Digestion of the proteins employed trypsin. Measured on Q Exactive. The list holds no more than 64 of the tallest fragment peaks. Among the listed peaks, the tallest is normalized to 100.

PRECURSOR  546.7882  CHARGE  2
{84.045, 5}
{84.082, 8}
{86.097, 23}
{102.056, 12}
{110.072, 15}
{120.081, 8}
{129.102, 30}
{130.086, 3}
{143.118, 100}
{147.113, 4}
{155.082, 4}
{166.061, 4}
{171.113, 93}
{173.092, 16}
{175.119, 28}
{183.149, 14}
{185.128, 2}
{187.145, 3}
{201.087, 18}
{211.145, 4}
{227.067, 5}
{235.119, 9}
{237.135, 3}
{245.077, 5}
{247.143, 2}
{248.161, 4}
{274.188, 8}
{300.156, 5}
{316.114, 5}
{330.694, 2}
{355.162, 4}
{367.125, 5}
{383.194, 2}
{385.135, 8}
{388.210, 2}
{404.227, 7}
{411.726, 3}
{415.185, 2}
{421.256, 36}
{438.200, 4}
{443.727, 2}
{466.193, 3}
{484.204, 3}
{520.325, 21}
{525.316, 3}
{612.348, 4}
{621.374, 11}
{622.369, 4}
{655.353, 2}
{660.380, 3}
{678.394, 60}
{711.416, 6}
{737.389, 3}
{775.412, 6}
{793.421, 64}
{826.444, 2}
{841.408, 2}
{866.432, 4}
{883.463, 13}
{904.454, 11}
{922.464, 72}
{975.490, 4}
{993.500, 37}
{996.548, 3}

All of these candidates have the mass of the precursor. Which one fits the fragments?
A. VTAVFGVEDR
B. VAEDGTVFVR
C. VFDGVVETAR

Chosen: B (VAEDGTVFVR).

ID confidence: 0.99
Explained peaks: y1 = 175.119 | y2 = 274.188 | y3 = 421.256 | y4 = 520.325 | y5 = 621.374 | y6 = 678.394 | y7 = 793.421 | y8 = 922.464 | y9 = 993.500 | b2 = 171.113 | b3 = 300.156 | b4 = 415.185 | y3-17 = 404.227 | y6-18 = 660.380 | y6-18^2 = 330.694 | y7-18 = 775.412 | y7-18^2 = 388.210 | y8-18 = 904.454 | y9-18 = 975.490 | a2 = 143.118 | AE-28 internal = 173.092 | AE internal = 201.087 | ED-18 internal = 227.067 | ED internal = 245.077 | VF internal = 247.143 | AED internal = 316.114 | Imm-E-18 = 84.045 | Imm-E = 102.056 | Imm-F = 120.081